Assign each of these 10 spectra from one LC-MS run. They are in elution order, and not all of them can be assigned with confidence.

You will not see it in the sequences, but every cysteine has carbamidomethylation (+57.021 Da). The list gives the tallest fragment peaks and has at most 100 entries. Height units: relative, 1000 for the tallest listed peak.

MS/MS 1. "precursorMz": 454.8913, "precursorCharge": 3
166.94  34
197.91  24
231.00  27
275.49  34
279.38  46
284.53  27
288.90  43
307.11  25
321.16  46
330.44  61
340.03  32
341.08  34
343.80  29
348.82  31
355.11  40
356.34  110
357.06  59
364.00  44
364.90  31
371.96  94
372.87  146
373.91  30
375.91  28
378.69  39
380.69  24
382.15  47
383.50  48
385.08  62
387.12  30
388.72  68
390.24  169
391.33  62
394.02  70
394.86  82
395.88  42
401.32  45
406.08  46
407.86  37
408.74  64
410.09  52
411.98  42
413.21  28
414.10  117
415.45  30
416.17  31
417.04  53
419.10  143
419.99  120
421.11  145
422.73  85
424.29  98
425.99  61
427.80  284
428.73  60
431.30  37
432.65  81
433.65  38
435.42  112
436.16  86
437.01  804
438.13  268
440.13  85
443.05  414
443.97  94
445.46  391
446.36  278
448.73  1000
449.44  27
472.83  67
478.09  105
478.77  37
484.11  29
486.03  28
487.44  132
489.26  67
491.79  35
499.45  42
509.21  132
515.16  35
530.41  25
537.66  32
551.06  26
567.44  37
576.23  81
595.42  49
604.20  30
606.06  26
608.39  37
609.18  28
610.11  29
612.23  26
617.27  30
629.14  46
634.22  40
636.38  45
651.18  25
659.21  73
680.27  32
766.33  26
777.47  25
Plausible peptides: no confident match

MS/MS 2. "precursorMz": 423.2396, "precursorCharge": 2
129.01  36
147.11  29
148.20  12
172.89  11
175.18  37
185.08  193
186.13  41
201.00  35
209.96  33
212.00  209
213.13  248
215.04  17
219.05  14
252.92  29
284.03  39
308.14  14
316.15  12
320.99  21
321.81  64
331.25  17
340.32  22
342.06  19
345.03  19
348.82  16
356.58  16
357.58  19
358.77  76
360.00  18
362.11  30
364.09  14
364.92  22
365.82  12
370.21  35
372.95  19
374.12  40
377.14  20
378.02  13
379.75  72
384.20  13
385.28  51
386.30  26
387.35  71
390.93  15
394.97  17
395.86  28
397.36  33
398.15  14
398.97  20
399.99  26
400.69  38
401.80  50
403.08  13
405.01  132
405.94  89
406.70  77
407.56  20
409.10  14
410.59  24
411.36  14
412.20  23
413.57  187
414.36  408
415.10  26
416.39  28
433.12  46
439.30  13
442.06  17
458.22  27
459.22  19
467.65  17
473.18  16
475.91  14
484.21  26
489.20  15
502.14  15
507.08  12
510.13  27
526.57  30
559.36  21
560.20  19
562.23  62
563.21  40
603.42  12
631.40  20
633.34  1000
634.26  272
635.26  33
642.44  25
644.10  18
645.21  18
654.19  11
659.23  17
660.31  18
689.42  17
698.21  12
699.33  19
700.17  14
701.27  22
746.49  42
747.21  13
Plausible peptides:
#1 VLAEAGSAK (70%)
#2 something else (30%)
What each peak is: [(147.11, "y_1"), (185.08, "a_2"), (213.13, "b_2"), (284.03, "b_3"), (362.11, "y_4"), (414.36, "parent-H2O++"), (433.12, "y_5"), (484.21, "b_5"), (562.23, "y_6"), (633.34, "y_7"), (634.26, "y_7 iso1"), (746.49, "y_8")]

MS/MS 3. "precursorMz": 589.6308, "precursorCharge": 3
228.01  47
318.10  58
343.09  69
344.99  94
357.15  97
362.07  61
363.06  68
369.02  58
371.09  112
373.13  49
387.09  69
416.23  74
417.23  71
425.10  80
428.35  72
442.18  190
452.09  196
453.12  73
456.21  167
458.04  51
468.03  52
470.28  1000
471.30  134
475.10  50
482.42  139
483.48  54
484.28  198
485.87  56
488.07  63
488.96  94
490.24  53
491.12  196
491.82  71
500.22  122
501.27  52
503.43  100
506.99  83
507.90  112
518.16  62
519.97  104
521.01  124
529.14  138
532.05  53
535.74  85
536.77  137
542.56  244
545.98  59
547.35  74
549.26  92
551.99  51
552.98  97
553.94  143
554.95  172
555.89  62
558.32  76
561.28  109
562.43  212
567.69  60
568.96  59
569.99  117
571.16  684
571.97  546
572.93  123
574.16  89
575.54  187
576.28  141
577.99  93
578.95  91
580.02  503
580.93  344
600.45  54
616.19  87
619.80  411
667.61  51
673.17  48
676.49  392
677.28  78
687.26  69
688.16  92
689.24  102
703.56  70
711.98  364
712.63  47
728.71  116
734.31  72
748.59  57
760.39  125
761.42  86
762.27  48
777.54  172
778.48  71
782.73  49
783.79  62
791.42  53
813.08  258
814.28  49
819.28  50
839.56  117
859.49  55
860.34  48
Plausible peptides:
#1 AAAMALAQHPVVNASCR (65%)
#2 something else (35%)
What each peak is: [(416.23, "b_5"), (452.09, "y_8++"), (529.14, "b_6"), (600.45, "b_7"), (619.80, "y_11++"), (676.49, "y_12++"), (711.98, "y_13++"), (777.54, "y_14++"), (813.08, "y_15++")]

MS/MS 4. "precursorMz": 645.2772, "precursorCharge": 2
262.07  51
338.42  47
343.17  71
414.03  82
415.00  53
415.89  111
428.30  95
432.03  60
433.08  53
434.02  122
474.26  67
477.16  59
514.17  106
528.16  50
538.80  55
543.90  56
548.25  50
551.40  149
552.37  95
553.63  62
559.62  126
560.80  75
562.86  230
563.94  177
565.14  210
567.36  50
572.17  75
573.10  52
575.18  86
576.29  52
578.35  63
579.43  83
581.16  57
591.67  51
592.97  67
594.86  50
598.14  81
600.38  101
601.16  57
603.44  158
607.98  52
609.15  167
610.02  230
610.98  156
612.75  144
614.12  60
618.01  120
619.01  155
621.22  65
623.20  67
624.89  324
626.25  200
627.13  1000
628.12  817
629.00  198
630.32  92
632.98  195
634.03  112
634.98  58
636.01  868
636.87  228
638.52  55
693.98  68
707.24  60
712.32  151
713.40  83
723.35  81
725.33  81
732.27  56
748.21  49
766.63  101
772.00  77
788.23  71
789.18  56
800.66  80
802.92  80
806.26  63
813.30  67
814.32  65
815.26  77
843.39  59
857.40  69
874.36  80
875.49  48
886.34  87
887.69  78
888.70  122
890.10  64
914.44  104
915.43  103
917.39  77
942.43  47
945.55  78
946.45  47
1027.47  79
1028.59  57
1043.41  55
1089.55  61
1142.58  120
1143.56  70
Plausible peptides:
#1 MDTETFGDFAR (80%)
#2 something else (20%)
What each peak is: [(477.16, "b_4"), (548.25, "y_5-NH3"), (565.14, "y_5"), (578.35, "b_5"), (636.01, "parent-H2O++"), (707.24, "b_6-H2O"), (712.32, "y_6"), (713.40, "y_6 iso1"), (725.33, "b_6"), (813.30, "y_7"), (942.43, "y_8"), (1043.41, "y_9")]

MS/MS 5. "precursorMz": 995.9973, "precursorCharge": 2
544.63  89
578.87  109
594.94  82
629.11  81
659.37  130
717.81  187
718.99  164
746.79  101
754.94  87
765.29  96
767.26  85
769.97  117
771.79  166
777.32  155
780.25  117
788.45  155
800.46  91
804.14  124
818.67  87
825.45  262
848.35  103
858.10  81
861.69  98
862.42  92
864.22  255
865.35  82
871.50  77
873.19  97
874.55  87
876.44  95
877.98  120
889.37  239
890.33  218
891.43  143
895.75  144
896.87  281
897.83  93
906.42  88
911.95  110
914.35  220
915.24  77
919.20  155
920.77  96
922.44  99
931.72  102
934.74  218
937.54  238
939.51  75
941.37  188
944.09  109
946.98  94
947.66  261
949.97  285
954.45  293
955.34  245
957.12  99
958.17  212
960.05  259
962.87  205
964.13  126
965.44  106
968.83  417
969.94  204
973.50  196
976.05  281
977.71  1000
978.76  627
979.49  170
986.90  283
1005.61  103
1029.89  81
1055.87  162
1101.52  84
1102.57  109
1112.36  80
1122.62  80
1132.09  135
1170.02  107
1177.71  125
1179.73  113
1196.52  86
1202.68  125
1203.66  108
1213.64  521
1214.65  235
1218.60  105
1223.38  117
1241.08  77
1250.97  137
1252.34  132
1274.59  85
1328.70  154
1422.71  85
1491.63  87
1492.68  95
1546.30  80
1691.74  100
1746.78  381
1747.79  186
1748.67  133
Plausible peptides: unknown

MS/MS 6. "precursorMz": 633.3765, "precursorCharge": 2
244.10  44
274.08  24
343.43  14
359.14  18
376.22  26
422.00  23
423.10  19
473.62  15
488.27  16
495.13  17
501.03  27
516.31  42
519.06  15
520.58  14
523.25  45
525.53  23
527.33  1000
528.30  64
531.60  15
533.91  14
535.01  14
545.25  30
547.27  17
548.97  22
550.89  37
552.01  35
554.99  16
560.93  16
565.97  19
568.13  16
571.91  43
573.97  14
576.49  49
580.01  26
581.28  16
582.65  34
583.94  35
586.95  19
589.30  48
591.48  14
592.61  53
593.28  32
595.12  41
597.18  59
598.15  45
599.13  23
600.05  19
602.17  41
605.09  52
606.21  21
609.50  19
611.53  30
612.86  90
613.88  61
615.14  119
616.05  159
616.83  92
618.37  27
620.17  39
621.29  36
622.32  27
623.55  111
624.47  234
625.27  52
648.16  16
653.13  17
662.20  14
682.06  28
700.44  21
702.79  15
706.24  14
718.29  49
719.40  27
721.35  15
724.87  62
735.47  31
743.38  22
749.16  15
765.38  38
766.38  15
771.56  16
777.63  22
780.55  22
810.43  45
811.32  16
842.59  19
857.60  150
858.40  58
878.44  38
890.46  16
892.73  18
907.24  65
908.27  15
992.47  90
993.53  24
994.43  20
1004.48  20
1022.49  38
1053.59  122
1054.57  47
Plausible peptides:
#1 IVPGQLLSVDPK (45%)
#2 something else (55%)
What each peak is: [(244.10, "y_2"), (527.33, "y_10++"), (545.25, "y_5"), (624.47, "parent-H2O++"), (1022.49, "b_10"), (1053.59, "y_10"), (1054.57, "y_10 iso1")]

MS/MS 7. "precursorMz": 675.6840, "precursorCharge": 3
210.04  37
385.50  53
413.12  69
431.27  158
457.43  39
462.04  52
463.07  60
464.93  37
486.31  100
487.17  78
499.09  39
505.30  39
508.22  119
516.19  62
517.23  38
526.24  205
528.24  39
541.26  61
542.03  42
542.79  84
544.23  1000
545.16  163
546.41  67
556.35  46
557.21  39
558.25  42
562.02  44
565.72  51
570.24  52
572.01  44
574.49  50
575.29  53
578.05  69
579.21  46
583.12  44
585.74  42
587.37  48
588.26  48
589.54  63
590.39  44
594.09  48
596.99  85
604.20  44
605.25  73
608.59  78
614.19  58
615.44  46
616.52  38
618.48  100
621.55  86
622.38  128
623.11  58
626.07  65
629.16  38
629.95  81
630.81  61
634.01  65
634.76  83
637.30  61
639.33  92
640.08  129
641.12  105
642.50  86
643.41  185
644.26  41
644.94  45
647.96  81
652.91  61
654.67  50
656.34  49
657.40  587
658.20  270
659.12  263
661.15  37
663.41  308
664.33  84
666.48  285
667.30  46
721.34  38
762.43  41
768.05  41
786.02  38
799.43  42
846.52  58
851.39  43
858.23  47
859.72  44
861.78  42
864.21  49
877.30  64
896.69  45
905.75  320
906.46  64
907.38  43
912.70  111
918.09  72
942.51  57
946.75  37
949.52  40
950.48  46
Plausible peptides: none found

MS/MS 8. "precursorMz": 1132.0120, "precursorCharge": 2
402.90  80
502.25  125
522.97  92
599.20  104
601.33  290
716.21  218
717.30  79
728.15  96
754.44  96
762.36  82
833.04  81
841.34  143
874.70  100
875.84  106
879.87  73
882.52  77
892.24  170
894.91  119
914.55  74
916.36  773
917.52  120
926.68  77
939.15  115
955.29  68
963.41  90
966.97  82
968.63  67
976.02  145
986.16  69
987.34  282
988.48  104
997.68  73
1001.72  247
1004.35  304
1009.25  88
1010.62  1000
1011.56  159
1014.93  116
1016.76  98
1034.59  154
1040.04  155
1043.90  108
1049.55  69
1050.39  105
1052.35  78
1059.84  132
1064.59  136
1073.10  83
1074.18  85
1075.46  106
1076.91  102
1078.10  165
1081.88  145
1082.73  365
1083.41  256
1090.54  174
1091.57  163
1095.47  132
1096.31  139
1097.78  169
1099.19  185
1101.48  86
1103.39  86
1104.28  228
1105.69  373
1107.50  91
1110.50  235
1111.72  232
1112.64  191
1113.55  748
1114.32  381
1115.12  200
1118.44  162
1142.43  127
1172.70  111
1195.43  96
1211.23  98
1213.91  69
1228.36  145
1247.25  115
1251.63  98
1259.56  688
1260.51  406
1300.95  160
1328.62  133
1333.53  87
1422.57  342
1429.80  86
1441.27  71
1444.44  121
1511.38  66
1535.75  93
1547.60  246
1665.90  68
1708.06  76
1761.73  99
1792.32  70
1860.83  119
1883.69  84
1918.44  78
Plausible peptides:
#1 NEPEEELYMPDTVDVVGGNR (99%)
Elemental formula: C95H147N25O37S | Calculated monoisotopic mass: 2262.0110 Da | Matched intensity: 37% | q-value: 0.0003
What each peak is: [(502.25, "y_5"), (599.20, "b_5"), (601.33, "y_6"), (716.21, "y_7"), (717.30, "y_7 iso1"), (728.15, "b_6"), (833.04, "y_15++"), (841.34, "b_7"), (916.36, "y_9"), (917.52, "y_9 iso1"), (987.34, "b_8-NH3"), (988.48, "b_8-NH3 iso1"), (1004.35, "b_8"), (1010.62, "y_18++"), (1110.50, "y_11-H2O"), (1118.44, "b_9-NH3"), (1259.56, "y_12"), (1260.51, "y_12 iso1"), (1422.57, "y_13"), (1535.75, "y_14"), (1547.60, "b_13"), (1761.73, "b_15"), (1860.83, "b_16")]

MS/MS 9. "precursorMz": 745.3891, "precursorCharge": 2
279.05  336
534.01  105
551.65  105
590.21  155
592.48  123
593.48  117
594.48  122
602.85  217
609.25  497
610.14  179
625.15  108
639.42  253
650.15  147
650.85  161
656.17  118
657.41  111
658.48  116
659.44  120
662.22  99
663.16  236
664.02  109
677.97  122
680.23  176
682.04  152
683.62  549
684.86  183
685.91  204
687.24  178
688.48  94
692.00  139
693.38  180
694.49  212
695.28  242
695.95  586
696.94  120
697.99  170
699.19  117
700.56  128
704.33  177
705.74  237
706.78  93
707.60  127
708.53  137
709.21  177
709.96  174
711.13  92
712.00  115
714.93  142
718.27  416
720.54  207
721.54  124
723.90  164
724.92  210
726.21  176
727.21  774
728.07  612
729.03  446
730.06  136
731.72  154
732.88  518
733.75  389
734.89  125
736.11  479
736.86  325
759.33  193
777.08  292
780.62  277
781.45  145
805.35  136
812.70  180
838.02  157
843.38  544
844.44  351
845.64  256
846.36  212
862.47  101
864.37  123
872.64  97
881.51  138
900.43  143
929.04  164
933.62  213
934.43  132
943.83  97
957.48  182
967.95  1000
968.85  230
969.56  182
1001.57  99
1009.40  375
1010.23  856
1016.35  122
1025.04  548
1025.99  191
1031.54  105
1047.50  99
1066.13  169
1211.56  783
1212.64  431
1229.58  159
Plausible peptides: unassigned

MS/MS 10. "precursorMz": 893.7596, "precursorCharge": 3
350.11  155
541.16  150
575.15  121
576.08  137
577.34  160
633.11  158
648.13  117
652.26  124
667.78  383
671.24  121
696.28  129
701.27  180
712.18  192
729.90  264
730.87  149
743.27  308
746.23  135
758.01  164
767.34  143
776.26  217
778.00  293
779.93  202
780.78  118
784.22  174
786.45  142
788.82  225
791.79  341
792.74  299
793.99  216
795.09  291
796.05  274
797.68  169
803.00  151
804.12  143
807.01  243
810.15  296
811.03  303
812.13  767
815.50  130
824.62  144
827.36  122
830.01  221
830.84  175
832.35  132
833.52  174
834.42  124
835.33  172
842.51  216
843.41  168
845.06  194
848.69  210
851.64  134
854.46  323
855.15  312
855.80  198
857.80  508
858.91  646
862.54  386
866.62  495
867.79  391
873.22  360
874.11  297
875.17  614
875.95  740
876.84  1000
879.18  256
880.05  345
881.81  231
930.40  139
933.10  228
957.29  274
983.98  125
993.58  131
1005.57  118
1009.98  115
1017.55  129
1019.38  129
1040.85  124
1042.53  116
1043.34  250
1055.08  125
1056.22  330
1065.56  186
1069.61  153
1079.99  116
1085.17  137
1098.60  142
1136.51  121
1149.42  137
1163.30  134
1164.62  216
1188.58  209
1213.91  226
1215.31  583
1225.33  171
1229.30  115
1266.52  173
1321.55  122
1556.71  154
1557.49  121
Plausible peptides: no peptide assigned

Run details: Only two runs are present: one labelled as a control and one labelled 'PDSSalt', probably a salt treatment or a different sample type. Proteins were cut into peptides with trypsin. Precursors were fragmented using CID. Fragment m/z values are accurate only to about 0.5.